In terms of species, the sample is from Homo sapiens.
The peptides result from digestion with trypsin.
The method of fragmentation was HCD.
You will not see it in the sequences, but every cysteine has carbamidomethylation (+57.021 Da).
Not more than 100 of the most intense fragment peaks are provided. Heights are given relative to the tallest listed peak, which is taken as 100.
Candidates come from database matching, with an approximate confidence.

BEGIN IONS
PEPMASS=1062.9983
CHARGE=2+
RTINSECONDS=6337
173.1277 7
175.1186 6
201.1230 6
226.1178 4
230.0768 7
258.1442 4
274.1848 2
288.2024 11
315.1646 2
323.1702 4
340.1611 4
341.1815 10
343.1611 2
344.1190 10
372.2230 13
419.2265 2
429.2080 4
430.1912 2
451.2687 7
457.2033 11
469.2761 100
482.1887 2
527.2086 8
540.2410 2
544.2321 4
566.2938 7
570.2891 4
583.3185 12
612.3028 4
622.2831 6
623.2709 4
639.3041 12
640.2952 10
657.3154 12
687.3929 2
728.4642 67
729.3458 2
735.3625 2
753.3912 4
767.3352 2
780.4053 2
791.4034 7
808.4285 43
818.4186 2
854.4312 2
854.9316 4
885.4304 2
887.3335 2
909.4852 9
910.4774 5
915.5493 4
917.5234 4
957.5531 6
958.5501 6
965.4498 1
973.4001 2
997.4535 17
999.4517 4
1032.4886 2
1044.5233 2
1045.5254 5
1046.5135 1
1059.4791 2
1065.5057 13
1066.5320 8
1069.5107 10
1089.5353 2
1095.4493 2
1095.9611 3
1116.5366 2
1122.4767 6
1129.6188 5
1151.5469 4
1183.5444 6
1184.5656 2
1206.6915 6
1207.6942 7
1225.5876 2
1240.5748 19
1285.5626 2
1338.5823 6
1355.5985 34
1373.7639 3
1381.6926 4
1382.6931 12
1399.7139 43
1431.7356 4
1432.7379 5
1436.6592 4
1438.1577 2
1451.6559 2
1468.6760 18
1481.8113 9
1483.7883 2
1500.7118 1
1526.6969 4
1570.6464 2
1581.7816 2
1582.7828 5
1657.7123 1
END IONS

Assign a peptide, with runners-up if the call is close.
  TVNDNLIDGNCTPQNPPQK (prob. 0.99)

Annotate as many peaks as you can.
372.22 = y3 +PQK; 469.28 = y4 +P; 583.32 = y5 +N; 808.43 = y7 +PQ; 909.49 = y8 +T; 1069.51 = y9 +C; 1183.54 = y10 +N; 1240.57 = y11 +G; 1355.60 = y12 +D; 1468.68 = y13 +I; 1581.78 = y14 +L; 201.12 = b2 +TV; 315.16 = b3 +N; 430.19 = b4 +D; 544.23 = b5 +N; 657.32 = b6 +L; 885.43 = b8 +ID; 258.14 = y2-17; 451.27 = y4-18; 566.29 = y5-17; 1338.58 = y12-17; 1451.66 = y13-17; 527.21 = b5-17; 639.30 = b6-18; 640.30 = b6-17; 753.39 = b7-17; 173.13 = a2; 226.12 = int PQ; 230.08 = int ND; 323.17 = int PPQ; 340.16 = int PQN; 343.16 = int DNL; 344.12 = int NDN; 457.20 = int NDNL

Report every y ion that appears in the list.
y3, y4, y5, y7, y8, y9, y10, y11, y12, y13 and y14.

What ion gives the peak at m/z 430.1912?
m/z 430.1912 = b4; the first 4 residues (TVND), charge 1+.